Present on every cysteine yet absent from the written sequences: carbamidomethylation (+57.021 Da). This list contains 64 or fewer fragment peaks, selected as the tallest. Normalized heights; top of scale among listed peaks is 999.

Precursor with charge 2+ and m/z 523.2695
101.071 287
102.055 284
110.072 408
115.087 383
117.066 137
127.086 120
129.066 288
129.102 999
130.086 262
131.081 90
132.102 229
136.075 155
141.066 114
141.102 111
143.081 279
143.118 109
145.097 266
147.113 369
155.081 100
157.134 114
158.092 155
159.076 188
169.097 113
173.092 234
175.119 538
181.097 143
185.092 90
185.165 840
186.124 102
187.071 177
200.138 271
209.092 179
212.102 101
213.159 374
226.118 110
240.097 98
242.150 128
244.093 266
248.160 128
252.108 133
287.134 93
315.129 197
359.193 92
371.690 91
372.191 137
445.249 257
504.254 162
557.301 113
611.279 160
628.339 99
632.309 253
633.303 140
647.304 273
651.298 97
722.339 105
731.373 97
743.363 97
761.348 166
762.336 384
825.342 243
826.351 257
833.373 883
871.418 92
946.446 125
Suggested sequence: VLADSDAAQR
How sure: 99%
Modifications: none
Formula: C42H72N14O17
Intensity explained: 31%
Organism: Chlorella vulgaris
Observed mass: 1044.524 Da
Peptide ends: one end was not made by the enzyme
Stretches of unproven order: S5-D6
Marked peaks: 175.119: y1 | 445.249: y4 | 647.304: y6 | 762.336: y7 | 833.373: y8 | 946.446: y9 | 213.159: b2 | 743.363: b8 | 871.418: b9 | 158.092: y1-NH3 | 185.165: a2 | 101.071: Imm-Q

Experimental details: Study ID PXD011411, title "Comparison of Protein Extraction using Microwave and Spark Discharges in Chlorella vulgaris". The material is from Chlorella vulgaris. Conditions of this sample: material: whole cells; treatment: spark discharge; extract: pellet; time: directly processed. The peptides result from digestion with trypsin. The instrument in this experiment was Q Exactive; ions were fragmented by HCD.